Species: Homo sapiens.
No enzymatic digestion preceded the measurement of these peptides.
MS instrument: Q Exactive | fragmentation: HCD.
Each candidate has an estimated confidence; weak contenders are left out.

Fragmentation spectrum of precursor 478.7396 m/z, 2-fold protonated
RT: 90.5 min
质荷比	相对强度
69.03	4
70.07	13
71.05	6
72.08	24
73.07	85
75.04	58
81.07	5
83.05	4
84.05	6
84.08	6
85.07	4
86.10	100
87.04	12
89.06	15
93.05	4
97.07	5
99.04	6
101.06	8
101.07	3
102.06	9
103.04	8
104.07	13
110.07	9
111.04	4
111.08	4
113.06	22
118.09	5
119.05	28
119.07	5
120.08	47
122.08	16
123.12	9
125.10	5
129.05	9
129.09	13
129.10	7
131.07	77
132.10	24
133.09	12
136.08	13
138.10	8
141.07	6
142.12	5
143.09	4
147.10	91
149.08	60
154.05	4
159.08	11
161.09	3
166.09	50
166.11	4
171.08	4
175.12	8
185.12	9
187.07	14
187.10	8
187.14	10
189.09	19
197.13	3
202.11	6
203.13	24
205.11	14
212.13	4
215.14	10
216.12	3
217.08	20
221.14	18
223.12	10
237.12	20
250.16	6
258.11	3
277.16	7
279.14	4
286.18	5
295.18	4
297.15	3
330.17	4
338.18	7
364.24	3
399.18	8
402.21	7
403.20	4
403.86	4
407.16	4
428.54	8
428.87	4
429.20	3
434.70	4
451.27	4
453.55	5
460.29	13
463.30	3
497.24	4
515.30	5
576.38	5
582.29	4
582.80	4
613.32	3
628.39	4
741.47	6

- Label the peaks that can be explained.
  166.09,y1
237.12,y2
187.07,b2
407.16,b4
159.08,a2
286.18,int(TIA)
72.08,Imm-V
84.05,Imm-E-H2O
86.10,Imm-L/I
102.06,Imm-E
120.08,Imm-F
136.08,Imm-Y

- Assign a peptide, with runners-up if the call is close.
  GEYGVTIAF (prob. 85%) / something unlisted (prob. 15%)

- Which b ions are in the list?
  b2 and b4.

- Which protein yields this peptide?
  Nucleoporin NUP188 (NUP188, Q5SRE5), residues 675 to 683.

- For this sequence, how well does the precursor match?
  The calculated m/z is 478.7398, so the error is -0.5 ppm.